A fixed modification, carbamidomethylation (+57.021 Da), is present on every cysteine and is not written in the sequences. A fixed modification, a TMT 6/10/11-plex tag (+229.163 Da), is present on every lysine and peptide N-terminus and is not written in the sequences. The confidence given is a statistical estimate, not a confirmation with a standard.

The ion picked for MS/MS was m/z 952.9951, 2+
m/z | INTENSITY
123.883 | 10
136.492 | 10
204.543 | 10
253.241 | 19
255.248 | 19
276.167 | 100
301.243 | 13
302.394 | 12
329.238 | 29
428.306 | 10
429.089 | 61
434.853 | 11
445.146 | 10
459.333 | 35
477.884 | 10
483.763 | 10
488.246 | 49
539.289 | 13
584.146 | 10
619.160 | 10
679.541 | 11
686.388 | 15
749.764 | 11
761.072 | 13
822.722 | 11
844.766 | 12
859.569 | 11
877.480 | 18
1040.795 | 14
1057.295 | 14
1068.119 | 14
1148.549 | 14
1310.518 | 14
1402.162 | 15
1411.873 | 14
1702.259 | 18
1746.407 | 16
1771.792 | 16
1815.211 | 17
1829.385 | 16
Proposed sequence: VVEEAPSTFLDPDTR
Assignment confidence: high
Modified residues: only the fixed ones; Calculated monoisotopic mass: 1903.9730 Da; Intensity explained: 31%; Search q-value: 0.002; Order not shown by the fragments: P6-D11, P12-D13, T14-R15
Marked peaks: 276.167 y2; 301.243 a1; 329.238 b1; 428.306 b2; 488.246 y4; 686.388 b4; 1148.549 y10

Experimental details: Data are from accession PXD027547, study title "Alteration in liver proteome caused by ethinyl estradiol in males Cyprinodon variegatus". The analysed material came from Cyprinodon variegatus. The sample: run type: fraction series; material: liver; sex: male; TMT mix: 5 ethinyl estradiol 100 ng/L pools and 5 solvent control (DMSO) pools; time: 7 days exposure. The sample was digested using trypsin. Instrument used: LTQ Orbitrap Elite.